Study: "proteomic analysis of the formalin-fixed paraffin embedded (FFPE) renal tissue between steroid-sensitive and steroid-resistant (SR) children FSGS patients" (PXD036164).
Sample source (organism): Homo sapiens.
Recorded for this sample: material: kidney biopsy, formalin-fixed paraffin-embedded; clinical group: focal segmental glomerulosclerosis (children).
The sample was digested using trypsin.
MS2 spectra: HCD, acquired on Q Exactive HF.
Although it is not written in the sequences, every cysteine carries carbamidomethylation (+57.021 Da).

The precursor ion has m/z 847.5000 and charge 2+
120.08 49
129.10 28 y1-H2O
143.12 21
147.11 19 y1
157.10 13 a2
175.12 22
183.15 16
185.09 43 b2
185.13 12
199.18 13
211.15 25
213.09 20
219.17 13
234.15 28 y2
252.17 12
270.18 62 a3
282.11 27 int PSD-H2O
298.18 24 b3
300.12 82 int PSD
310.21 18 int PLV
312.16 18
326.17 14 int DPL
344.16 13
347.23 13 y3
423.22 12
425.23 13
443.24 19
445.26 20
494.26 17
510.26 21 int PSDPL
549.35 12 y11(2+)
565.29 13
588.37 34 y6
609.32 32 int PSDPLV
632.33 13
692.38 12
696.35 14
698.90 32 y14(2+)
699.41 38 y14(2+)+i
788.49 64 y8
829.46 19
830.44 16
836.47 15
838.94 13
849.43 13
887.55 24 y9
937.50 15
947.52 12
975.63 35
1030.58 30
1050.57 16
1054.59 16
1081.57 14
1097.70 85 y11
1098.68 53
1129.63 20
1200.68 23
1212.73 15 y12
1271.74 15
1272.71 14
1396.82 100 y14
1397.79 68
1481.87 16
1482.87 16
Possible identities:
#1 (fo)-VGIPSDPLVSIGALISK (85%)
#2 none of these (15%)
Mods: formylation on the N-terminus
Chemical formula: C77H132N18O24
Precursor error: +11.4 ppm
Explained intensity: 51%
Bonds covered: 10 of 16
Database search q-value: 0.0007
Source protein: 2-aminomuconic semialdehyde dehydrogenase (ALDH8A1, Q9H2A2)
Protein positions: 316-332
Observed mass: 1692.985 Da